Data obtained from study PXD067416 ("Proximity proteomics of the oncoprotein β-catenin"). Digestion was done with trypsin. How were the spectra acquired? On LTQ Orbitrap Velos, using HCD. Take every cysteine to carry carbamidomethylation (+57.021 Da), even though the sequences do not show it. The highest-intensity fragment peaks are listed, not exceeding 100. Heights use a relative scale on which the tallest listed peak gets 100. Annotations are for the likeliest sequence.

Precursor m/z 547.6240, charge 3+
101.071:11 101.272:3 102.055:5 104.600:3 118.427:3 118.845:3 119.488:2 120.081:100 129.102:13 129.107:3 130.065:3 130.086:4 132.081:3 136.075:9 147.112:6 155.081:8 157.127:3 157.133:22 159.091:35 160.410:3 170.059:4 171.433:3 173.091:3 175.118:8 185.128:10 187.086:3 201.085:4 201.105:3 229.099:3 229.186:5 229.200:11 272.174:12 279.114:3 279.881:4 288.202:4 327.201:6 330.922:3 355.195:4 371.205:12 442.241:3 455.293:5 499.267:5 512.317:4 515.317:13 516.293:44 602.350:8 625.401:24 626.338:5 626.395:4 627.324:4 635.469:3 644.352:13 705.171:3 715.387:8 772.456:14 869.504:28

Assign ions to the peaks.
immonium Q (101.071), immonium E (102.055), a(2)+ (157.133), immonium W (159.091), y(1)+ (175.118), b(2)+ (185.128), y(2)+ (288.202), b(3)+ (371.205), y(4)-NH3+ (499.267), y(4)+ (516.293), y(5)-NH3+ (627.324), y(5)+ (644.352), y(6)+ (715.387)

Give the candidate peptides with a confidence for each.
ALWLAENQAQPMLR - very high